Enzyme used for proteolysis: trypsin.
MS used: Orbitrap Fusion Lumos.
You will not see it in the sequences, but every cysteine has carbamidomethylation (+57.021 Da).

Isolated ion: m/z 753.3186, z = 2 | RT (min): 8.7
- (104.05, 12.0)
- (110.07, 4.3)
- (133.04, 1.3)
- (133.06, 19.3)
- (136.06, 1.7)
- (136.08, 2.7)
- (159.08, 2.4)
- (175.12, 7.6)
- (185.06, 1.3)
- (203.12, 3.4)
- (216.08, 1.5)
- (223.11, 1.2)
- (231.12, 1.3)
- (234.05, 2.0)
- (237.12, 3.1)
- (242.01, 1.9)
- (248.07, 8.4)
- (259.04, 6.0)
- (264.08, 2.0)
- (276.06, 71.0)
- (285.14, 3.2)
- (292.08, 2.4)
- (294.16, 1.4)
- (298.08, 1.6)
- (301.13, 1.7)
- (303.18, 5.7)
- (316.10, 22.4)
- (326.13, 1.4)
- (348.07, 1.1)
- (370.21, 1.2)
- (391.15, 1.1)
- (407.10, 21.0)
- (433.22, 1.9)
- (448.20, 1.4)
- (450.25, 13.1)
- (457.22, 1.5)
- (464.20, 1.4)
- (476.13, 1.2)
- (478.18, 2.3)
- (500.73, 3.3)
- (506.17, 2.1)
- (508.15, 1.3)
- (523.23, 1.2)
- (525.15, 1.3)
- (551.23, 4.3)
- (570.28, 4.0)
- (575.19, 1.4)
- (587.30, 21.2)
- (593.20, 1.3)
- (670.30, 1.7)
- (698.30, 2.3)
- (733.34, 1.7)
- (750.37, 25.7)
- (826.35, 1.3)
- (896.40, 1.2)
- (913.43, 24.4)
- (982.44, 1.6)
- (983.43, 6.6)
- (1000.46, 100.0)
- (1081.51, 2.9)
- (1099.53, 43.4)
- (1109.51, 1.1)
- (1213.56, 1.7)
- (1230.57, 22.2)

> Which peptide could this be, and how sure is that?
DCMVSYYHFQR
Reliability: very strong

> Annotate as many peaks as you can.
{"immonium M": 104.05, "immonium H": 110.07, "immonium C(cam)": 133.04, "immonium Y": 136.08, "y1": 175.12, "internal MV-CO": 203.12, "internal MV": 231.12, "a2": 248.07, "internal CM-CO": 264.08, "b2": 276.06, "internal CM": 292.08, "internal YH": 301.13, "y2": 303.18, "internal CMV": 391.15, "b3": 407.10, "y3-NH3": 433.22, "internal YHF": 448.20, "y3": 450.25, "y6^2+": 457.22, "a4": 478.18, "y7^2+": 500.73, "b4": 506.17, "internal SYYH": 551.23, "y4-NH3": 570.28, "b5-H2O": 575.19, "y4": 587.30, "b5": 593.20, "y5-NH3": 733.34, "y5": 750.37, "y6-NH3": 896.40, "y6": 913.43, "y7-NH3": 983.43, "y7": 1000.46, "y8-H2O": 1081.51, "y8": 1099.53, "y9": 1230.57}

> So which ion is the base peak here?
The peak at m/z 1000.46 is assigned to y7, which represents the last 7 residues (SYYHFQR), charge 1+.